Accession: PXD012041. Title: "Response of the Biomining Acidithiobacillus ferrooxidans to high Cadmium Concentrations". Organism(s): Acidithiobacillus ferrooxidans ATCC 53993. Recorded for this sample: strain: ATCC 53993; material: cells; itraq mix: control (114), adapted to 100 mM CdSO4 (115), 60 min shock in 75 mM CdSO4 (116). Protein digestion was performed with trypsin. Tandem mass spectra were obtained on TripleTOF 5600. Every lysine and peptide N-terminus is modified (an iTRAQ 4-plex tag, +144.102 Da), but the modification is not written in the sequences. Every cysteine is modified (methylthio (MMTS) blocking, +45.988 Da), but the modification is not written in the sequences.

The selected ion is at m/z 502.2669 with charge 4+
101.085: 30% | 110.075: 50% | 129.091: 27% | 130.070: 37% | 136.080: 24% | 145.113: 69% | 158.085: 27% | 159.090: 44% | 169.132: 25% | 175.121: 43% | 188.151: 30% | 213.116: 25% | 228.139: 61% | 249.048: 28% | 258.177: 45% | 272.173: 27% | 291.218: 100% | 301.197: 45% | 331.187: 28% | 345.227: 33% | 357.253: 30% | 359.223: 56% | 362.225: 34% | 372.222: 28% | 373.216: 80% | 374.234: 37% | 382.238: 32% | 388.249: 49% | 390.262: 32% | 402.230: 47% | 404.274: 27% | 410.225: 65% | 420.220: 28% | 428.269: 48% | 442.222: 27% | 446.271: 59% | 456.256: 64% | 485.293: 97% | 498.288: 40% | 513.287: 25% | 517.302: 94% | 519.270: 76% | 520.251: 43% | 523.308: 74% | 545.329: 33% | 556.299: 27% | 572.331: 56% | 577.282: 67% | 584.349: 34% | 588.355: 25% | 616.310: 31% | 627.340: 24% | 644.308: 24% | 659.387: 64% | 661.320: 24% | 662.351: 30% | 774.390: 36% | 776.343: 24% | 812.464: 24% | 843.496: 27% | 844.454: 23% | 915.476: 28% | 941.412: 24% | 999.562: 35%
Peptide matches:
- DLM(+15.99)GATNPKDAAAGTIR (confidence 0.99)
Precursor error: -6.0 ppm
Share of listed intensity explained: 27%
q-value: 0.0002
Source protein: Nucleoside diphosphate kinase (ndk, B5EJE9)
Organism: Acidithiobacillus ferrooxidans
Precursor neutral mass: 2005.038 Da
Matched peaks:
101.085: 30% = unassigned | 110.075: 50% = unassigned | 129.091: 27% = unassigned | 130.070: 37% = unassigned | 136.080: 24% = unassigned | 145.113: 69% = unassigned | 158.085: 27% = unassigned | 159.090: 44% = unassigned | 169.132: 25% = unassigned | 175.121: 43% = y1 | 188.151: 30% = unassigned | 213.116: 25% = unassigned | 228.139: 61% = unassigned | 249.048: 28% = unassigned | 258.177: 45% = unassigned | 272.173: 27% = unassigned | 291.218: 100% = unassigned | 301.197: 45% = unassigned | 331.187: 28% = unassigned | 345.227: 33% = a2 | 357.253: 30% = unassigned | 359.223: 56% = unassigned | 362.225: 34% = unassigned | 372.222: 28% = y3-NH3 | 373.216: 80% = b2 | 374.234: 37% = unassigned | 382.238: 32% = unassigned | 388.249: 49% = unassigned | 390.262: 32% = unassigned | 402.230: 47% = unassigned | 404.274: 27% = unassigned | 410.225: 65% = unassigned | 420.220: 28% = unassigned | 428.269: 48% = y4-H2O | 442.222: 27% = unassigned | 446.271: 59% = y4 | 456.256: 64% = b3-CH4SO | 485.293: 97% = unassigned | 498.288: 40% = unassigned | 513.287: 25% = unassigned | 517.302: 94% = y5 | 519.270: 76% = unassigned | 520.251: 43% = b3 | 523.308: 74% = unassigned | 545.329: 33% = unassigned | 556.299: 27% = unassigned | 572.331: 56% = y10++ | 577.282: 67% = b4 | 584.349: 34% = unassigned | 588.355: 25% = y6 | 616.310: 31% = unassigned | 627.340: 24% = unassigned | 644.308: 24% = unassigned | 659.387: 64% = y7 | 661.320: 24% = unassigned | 662.351: 30% = unassigned | 774.390: 36% = unassigned | 776.343: 24% = unassigned | 812.464: 24% = unassigned | 843.496: 27% = unassigned | 844.454: 23% = unassigned | 915.476: 28% = unassigned | 941.412: 24% = unassigned | 999.562: 35% = unassigned